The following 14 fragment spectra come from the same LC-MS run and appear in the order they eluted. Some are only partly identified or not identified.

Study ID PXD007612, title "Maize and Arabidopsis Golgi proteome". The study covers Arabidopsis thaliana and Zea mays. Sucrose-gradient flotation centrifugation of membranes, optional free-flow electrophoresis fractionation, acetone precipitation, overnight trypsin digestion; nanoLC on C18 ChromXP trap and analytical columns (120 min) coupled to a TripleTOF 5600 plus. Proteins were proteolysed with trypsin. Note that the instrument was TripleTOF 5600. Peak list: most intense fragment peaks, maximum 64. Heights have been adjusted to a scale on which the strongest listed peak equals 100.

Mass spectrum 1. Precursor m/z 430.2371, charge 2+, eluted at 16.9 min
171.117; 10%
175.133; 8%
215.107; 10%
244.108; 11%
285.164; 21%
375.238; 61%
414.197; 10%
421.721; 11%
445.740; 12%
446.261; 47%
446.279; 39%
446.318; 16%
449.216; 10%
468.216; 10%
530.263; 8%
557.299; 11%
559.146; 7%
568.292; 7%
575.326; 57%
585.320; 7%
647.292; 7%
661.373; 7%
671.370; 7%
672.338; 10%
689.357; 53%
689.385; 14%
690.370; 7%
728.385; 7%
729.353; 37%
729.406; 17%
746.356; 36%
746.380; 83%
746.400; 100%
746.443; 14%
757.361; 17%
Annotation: b2 (171.117), b3 (285.164), y3 (375.238), b4 (414.197), prec-NH3++ (421.721), y4 (446.279), b5-NH3 (468.216), y5-H2O (557.299), y5 (575.326), y6-H2O (671.370), y6-NH3 (672.338), y6 (689.357), y6 M+1 (690.370), y7-H2O (728.385), y7-NH3 (729.353), y7 (746.380)
Best match: LGNEASIR
Posterior probability: 99%
Close rivals: none
Measured neutral mass: 858.460 Da

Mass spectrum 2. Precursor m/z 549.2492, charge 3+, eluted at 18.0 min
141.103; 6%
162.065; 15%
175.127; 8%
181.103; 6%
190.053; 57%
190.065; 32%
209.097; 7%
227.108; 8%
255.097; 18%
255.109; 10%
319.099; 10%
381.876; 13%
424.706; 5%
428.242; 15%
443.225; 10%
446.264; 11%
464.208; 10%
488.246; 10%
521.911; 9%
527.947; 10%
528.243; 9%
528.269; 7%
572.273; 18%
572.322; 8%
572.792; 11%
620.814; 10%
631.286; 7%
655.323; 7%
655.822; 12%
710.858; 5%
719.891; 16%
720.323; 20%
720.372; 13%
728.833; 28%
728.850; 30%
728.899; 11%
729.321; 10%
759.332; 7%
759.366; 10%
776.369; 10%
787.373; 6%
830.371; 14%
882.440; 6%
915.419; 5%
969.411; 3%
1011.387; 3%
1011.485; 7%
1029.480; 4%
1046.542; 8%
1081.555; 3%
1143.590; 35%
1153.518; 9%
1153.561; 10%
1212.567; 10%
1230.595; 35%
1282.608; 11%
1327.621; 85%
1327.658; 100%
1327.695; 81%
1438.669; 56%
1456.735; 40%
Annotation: a1 (162.065), y1 (175.127), b1 (190.053), internal EP-H2O (209.097), internal EP (227.108), b2-CH4SO (255.097), b2 (319.099), y3-H2O (428.242), y13+++ (443.225), y3 (446.264), y9++ (488.246), y11++ (572.273), y5-NH3 (631.286), y13-H2O++ (655.323), y13-NH3++ (655.822), y14-NH3++ (720.323), y14++ (728.850), y7-NH3 (759.332), y7 (776.369), y8-NH3 (830.371), y10-NH3 (1029.480), y10 (1046.542), y11 (1143.590), y12-H2O (1212.567), y12 (1230.595), y13 (1327.621), y14-H2O (1438.669), y14 (1456.735)
Best match: [Acetyl]-M[Oxidation]EPSPAQAGASDRDR
Posterior probability: 99%
Close rivals: none
Measured neutral mass: 1644.726 Da

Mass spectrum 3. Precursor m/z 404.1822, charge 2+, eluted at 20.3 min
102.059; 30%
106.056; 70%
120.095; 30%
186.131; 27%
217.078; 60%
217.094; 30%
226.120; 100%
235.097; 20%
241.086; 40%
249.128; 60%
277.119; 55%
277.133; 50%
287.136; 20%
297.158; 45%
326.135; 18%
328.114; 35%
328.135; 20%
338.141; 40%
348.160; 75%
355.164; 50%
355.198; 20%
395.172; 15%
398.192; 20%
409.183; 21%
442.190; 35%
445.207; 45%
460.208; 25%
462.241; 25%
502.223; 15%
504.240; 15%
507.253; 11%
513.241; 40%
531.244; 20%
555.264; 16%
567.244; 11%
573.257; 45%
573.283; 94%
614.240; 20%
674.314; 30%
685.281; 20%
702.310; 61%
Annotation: y2-H2O (217.078), internal PQ (226.120), y2 (235.097), a2 (249.128), b2 (277.119), internal APQ (297.158), b3 (348.160), internal PQE (355.164), prec-H2O++ (395.172), y4-H2O (442.190), b4 (445.207), y4 (460.208), y5-H2O (513.241), y5 (531.244), b5-H2O (555.264), b5 (573.257), a6 (674.314), b6-NH3 (685.281), b6 (702.310)
Best match: FEAPQES
Posterior probability: 99%
Close rivals: none
Measured neutral mass: 806.350 Da

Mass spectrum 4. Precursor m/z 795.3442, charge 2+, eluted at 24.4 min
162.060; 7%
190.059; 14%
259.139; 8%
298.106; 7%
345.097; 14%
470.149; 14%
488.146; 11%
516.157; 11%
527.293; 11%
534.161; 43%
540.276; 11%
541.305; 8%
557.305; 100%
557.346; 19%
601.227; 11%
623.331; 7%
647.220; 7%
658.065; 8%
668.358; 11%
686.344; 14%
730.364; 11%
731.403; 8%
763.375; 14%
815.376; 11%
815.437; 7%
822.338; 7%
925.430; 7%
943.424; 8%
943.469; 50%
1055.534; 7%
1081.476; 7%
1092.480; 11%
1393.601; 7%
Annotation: a1 (162.060), b1 (190.059), y2-NH3 (259.139), b5-CH4SO (470.149), b5-H2O (516.157), b5 (534.161), y5-NH3 (540.276), y5 (557.305), b6 (647.220), y6-H2O (668.358), y6 (686.344), y7 (815.376), y8-H2O (925.430), y8 (943.469)
Best match: [Acetyl]-M[Oxidation]DDGGIQEEPPSTR
Posterior probability: 90%
Close rivals: none
Measured neutral mass: 1588.674 Da

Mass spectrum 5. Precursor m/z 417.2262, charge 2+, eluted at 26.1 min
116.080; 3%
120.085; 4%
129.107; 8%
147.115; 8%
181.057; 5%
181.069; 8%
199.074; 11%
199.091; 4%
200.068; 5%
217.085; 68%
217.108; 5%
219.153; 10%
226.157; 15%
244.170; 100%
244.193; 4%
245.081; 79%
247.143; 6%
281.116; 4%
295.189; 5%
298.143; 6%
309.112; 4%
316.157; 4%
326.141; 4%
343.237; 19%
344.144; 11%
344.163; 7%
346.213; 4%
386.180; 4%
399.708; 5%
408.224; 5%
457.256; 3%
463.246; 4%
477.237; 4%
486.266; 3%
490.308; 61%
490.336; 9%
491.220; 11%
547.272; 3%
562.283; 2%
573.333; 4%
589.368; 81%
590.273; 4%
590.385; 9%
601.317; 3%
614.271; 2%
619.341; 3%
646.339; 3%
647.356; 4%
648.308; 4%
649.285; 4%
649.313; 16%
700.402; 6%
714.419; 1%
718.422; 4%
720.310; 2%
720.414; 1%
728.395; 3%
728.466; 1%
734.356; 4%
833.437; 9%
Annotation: Imm-F (120.085), y1-H2O (129.107), y1 (147.115), a2 (217.085), internal VF-CO (219.153), y2-H2O (226.157), y2 (244.170), b2 (245.081), internal VF (247.143), y5++ (295.189), a3 (316.157), b3-H2O (326.141), y3 (343.237), b3 (344.144), internal VFV (346.213), prec-H2O++ (408.224), y4 (490.308), b4 (491.220), y5 (589.368), b5 (590.273), y6-H2O (700.402), y6 (718.422)
Best match: DEVFVPK
Posterior probability: 99%
Close rivals: none
Measured neutral mass: 832.438 Da

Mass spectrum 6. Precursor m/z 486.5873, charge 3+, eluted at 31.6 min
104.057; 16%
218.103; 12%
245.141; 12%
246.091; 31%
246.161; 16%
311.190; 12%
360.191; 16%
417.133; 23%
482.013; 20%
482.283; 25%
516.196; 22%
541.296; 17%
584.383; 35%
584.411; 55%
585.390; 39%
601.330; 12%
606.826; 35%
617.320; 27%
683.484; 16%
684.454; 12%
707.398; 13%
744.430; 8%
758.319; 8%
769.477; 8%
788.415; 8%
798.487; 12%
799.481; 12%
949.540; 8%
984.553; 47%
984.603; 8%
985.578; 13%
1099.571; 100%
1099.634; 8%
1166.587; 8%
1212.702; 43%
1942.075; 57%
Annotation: a3 (218.103), b3 (246.091), y2 (246.161), internal DGED (417.133), y10-H2O++ (541.296), y5 (584.383), y11++ (606.826), y7 (798.487), y7 M+1 (799.481), y9 (984.553), y10 (1099.571), y11 (1212.702)
Best match: GGMLDGEDVPLKAR
Posterior probability: 90%
Close rivals: none
Measured neutral mass: 1456.740 Da

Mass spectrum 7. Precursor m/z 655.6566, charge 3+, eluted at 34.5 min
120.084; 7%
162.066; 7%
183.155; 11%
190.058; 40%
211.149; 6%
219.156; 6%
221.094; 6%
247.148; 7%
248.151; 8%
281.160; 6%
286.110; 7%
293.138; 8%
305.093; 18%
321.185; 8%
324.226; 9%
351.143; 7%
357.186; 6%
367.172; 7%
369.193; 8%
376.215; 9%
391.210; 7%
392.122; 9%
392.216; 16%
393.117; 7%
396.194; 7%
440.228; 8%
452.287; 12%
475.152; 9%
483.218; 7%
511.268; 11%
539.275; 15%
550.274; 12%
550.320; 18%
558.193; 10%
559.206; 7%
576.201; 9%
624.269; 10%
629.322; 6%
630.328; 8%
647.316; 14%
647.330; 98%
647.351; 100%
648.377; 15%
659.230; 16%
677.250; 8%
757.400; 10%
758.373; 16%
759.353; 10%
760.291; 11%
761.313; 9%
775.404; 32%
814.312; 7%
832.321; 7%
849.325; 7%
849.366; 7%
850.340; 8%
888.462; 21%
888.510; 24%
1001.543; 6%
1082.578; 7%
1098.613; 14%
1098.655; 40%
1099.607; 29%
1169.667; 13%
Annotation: b1 (190.058), y3 (321.185), internal PLL (324.226), b3 (392.122), y4 (392.216), internal PLLQ (452.287), b4-H2O (475.152), y6 (550.274), b5-H2O (576.201), y7-H2O (629.322), y7-NH3 (630.328), y7 (647.330), b6-H2O (677.250), y8-H2O (757.400), y8-NH3 (758.373), y8 (775.404), b8-H2O (849.325), y9 (888.462), y10 (1001.543), y11 (1098.613), y12 (1169.667)
Best match: [Acetyl]-M[Oxidation]DSTTTTAPLLQPSAASSK
Posterior probability: 99%
Close rivals: none
Measured neutral mass: 1963.948 Da

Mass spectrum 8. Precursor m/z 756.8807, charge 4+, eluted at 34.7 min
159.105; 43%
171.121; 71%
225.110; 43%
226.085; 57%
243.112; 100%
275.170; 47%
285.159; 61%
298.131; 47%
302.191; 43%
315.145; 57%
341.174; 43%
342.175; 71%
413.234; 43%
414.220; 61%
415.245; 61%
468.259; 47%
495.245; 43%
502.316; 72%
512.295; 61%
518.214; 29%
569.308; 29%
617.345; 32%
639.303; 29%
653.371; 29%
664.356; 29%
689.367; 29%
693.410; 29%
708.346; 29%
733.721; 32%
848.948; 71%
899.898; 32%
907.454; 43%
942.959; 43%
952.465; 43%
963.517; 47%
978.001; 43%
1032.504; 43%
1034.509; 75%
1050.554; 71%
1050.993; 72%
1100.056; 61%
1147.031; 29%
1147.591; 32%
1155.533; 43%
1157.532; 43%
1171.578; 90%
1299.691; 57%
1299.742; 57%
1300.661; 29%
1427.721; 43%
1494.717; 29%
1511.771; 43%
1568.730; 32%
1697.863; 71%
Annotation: b2 (171.121), y3 (275.170), b3 (285.159), b4 (413.234), internal QVW (414.220), b5-NH3 (495.245), y5 (502.316), b5 (512.295), y6 (617.345), b20+++ (664.356), y23+++ (733.721), y17++ (848.948), b8-H2O (907.454), y19++ (942.959), y9 (963.517), y20-NH3++ (978.001), y10 (1034.509), y22++ (1050.554), y23++ (1100.056), y24-NH3++ (1155.533), y11 (1171.578), y12 (1299.691), y28++ (1427.721), y14-NH3 (1494.717), y14 (1511.771)
Best match: AVNQVWQVGASSTGGAPDKHAFQADNLGAK
Posterior probability: 90%
Close rivals: none
Measured neutral mass: 3023.494 Da

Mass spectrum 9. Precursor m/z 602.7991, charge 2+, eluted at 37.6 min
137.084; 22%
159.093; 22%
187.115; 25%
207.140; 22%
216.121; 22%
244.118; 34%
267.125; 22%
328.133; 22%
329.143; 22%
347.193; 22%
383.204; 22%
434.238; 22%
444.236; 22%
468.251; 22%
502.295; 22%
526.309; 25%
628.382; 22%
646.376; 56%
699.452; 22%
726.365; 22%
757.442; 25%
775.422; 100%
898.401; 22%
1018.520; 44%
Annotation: Imm-W (159.093), y3 (347.193), y6-H2O (628.382), y6 (646.376), y7 (775.422), y9 (1018.520)
Best match: GEGWESLVAEK
Posterior probability: 90%
Close rivals: none
Measured neutral mass: 1203.584 Da

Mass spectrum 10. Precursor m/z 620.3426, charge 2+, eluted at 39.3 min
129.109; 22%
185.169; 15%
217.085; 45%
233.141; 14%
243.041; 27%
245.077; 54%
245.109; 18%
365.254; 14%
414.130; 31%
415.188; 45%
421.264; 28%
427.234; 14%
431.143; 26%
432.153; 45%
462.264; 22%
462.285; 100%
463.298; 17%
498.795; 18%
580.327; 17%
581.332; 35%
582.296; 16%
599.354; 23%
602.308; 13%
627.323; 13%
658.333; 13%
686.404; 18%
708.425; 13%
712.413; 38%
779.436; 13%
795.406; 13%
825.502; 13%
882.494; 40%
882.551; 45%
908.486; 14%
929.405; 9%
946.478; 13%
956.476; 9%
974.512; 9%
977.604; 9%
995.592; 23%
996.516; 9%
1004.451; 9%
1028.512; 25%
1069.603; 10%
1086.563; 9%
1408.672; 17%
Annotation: a2 (217.085), b2 (245.077), b4 (415.188), y4 (462.264), y5-NH3 (582.296), y5 (599.354), y6 (712.413), y7 (825.502), y8 (882.494), b9 (946.478), y9 (995.592)
Best match: DELGLLHPAFK
Posterior probability: 99%
Close rivals: none
Measured neutral mass: 1238.671 Da

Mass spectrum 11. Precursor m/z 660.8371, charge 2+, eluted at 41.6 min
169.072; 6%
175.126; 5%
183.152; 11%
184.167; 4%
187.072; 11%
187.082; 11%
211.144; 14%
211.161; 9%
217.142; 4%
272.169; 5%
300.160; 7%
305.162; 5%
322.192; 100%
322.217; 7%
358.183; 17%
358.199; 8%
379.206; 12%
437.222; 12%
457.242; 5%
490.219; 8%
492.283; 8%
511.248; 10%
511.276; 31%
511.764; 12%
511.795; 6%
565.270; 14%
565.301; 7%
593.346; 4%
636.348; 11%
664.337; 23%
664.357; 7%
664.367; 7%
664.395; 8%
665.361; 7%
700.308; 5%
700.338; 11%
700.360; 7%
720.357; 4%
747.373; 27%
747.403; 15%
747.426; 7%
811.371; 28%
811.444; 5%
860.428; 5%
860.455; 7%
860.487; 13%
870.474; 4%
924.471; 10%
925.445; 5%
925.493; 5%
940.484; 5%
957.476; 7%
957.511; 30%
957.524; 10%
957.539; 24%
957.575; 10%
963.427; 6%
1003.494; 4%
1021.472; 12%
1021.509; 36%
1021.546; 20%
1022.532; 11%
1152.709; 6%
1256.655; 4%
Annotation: y1 (175.126), b2 (187.072), a3 (272.169), b3 (300.160), y2-NH3 (305.162), y2 (322.192), internal PLM[Oxidation] (358.183), b4-H2O (379.206), y3 (437.222), b5-H2O (492.283), y8++ (511.248), y4 (565.270), y5 (664.337), internal PLM[Oxidation]VQD (700.338), y6-CH4SO (747.373), y6 (811.371), y7-CH4SO (860.455), y7 (924.471), y8-CH4SO (957.524), y8-H2O (1003.494), y8 (1021.509)
Best match: EGLPLM[Oxidation]VQDFR
Posterior probability: 99%
Close rivals: none
Measured neutral mass: 1319.660 Da

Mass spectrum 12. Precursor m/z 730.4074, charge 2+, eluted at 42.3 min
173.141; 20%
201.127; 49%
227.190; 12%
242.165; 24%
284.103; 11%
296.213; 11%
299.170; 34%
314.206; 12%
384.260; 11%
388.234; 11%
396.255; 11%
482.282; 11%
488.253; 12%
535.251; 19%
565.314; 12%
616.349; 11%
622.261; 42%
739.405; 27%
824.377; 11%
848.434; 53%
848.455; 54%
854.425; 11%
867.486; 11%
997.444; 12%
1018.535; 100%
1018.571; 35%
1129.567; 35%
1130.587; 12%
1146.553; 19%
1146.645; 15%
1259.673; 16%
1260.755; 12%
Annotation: b2 (201.127), internal LQG (299.170), b3 (314.206), y5 (535.251), y6 (622.261), y8 (848.434), y10 (1018.535), y11-NH3 (1129.567), y11-NH3 M+1 (1130.587), y12 (1259.673)
Best match: TVLQGILLSSDGEK
Posterior probability: 90%
Close rivals: none
Measured neutral mass: 1458.800 Da

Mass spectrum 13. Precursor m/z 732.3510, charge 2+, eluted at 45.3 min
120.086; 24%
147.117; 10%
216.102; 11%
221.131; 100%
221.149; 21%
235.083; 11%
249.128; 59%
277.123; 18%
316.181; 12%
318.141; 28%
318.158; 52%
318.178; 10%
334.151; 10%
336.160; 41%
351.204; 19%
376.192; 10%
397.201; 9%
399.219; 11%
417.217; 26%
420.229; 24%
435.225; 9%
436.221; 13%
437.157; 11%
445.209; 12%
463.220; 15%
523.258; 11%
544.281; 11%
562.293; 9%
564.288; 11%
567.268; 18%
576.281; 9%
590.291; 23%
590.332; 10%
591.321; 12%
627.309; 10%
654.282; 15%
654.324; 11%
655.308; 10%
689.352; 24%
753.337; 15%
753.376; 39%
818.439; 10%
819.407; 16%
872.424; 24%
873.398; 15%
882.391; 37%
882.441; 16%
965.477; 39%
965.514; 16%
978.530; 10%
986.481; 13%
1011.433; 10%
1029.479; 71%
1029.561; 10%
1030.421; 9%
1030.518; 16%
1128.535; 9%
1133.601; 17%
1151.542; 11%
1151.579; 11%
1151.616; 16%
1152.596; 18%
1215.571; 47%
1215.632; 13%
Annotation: y1 (147.117), a2 (221.131), b2 (249.128), internal FE (277.123), b3-H2O (318.141), b3 (336.160), internal VFE (376.192), b4-H2O (417.217), b4 (435.225), y4 (436.221), internal SMM[Oxidation]A (437.157), internal SVFE (463.220), b5-H2O (564.288), y5 (567.268), y6-CH4SO (590.291), y6 (654.282), y7 (753.376), y8 (882.391), y9-CH4SO (965.477), y9-H2O (1011.433), y9 (1029.479), y10 (1128.535), y11-CH4SO (1151.579), y11 (1215.571)
Best match: TFSVFEVSMM[Oxidation]AAK
Posterior probability: 55%
Close rivals: TFSVFEVSM[Oxidation]MAAK (prob. 45%)
Same sequence; the site is what is uncertain.
Measured neutral mass: 1462.687 Da

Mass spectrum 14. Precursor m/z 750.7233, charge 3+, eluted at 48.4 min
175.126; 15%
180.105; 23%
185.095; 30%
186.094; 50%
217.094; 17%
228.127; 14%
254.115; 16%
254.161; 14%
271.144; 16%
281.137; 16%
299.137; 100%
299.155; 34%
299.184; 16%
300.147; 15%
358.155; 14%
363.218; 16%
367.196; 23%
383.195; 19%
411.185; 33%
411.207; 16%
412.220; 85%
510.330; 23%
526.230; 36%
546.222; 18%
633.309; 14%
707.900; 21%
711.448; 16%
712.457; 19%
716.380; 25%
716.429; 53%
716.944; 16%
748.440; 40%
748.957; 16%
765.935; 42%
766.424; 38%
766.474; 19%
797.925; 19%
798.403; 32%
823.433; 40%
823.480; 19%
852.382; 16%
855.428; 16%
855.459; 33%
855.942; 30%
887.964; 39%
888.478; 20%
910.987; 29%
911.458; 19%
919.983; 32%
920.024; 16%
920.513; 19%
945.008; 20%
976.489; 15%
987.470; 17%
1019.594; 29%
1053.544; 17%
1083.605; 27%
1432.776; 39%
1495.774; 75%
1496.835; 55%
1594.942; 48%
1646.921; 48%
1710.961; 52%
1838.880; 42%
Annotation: b2 (185.095), a3 (271.144), b3 (299.137), internal LED (358.155), b4 (412.220), y13-CH4SO++ (765.935), y13-CH4SO++ M+1 (766.424), y13++ (797.925), y6 (823.480), b8 (852.382), y14++ (855.459), y15-CH4SO++ (887.964), y15-CH4SO++ M+1 (888.478), y15-H2O++ (910.987), y15-NH3++ (911.458), y15++ (919.983), y16++ (976.489), y8-CH4SO (1019.594), y8 (1083.605), y12 (1495.774), y15 (1838.880)
Best match: [Acetyl]-AANLEDVPSLDLM[Oxidation]HELLRR
Posterior probability: 99%
Close rivals: none
Measured neutral mass: 2249.148 Da